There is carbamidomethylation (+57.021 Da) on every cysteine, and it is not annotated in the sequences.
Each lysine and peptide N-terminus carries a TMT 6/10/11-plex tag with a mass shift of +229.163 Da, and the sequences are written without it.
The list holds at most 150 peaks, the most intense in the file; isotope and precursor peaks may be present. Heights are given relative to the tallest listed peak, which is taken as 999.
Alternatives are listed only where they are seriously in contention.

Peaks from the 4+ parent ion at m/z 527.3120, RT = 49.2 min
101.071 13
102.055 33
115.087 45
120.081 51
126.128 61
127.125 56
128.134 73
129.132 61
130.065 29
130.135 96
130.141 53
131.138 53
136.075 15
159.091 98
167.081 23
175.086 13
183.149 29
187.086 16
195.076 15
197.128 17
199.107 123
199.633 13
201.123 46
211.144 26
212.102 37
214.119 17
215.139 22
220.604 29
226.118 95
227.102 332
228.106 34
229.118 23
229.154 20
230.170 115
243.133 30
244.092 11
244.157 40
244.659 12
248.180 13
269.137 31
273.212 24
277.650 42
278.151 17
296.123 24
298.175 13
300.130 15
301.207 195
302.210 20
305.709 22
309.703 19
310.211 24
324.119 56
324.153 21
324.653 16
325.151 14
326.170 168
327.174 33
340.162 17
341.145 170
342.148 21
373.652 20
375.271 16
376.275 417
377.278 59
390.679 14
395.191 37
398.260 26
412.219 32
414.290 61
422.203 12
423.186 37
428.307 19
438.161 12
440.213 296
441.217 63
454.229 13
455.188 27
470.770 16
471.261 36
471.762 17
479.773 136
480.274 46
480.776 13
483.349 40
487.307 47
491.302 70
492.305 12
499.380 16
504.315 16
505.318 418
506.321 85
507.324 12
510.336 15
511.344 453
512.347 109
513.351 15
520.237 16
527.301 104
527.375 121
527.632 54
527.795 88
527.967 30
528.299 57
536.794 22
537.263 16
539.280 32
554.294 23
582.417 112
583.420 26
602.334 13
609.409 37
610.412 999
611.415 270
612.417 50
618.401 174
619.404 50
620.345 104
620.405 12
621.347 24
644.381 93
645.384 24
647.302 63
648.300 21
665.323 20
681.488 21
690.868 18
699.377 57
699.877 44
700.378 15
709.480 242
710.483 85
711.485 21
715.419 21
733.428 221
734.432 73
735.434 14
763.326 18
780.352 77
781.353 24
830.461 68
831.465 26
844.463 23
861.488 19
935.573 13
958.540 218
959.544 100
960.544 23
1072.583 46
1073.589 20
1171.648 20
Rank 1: APLVVPEVNPQDLEK 99%
Precursor error: +2.4 ppm
Backbone bonds with an ion: 13 of 14
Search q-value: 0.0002
Neutral mass: 2105.219 Da
Peak annotations:
y1: 376.275
y2: 505.318
y3: 618.401
y3^2: 309.703
y4: 733.428
y5: 861.488
y6: 958.540
y6^2: 479.773
y7: 1072.583
y7^2: 536.794
y8: 1171.648
y10^2: 699.377
b1: 301.207
b2: 398.260
b3: 511.344
b4: 610.412
b5: 709.480
b7: 935.573
y2-H2O: 487.307
y2-H2O^2: 244.157
y4-H2O: 715.419
y5-NH3: 844.463
y6-H2O^2: 470.770
y6-NH3^2: 471.261
y10-NH3^2: 690.868
a1: 273.212
a3: 483.349
a4: 582.417
a5: 681.488
int PL-CO: 183.149
int VP: 197.128
int PE-CO: 199.107
int EV-CO: 201.123
int PL: 211.144
int NP: 212.102
int VN: 214.119
int LE-CO: 215.139
int PQ: 226.118
int PE: 227.102
int EV: 229.118
int LE: 243.133
int QD: 244.092
int PLV: 310.211
int VPE: 326.170
int NPQ: 340.162
int PQD: 341.145
int PEVN: 440.213
int PQDL: 454.229
int NPQD: 455.188
int PEVNP: 537.263
int PEVNPQ: 665.323
imm(Q): 101.071
imm(E): 102.055
whole tag: 230.170
reporter ion: 126.128
reporter ion: 127.125
reporter ion: 128.134
reporter ion: 129.132
reporter ion: 130.135
reporter ion: 130.141
reporter ion: 131.138
int PE iso1: 228.106
y2-H2O^2 iso1: 244.659
b1 iso1: 302.210
int VPE iso1: 327.174
int PQD iso1: 342.148
y1 iso1: 377.278
int PEVN iso1: 441.217
y6-NH3^2 iso1: 471.762
y6^2 iso1: 480.274
y6^2 iso2: 480.776
y2 iso1: 506.321
y2 iso2: 507.324
b3 iso1: 512.347
b3 iso2: 513.351
a4 iso1: 583.420
b4 iso1: 611.415
b4 iso2: 612.417
y3 iso1: 619.404
y3 iso2: 620.405
y10^2 iso1: 699.877
y10^2 iso2: 700.378
b5 iso1: 710.483
b5 iso2: 711.485
y4 iso1: 734.432
y4 iso2: 735.434
y6 iso1: 959.544
y6 iso2: 960.544
y7 iso1: 1073.589

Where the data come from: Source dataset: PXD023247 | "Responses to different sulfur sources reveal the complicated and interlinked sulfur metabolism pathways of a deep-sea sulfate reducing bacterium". The sample was sourced from Oceanidesulfovibrio marinus. Conditions of this sample: run type: fraction series; strain: CS1; material: cells. Digestion: trypsin. Peptides were fragmented with HCD and the spectra were recorded on Q Exactive Plus.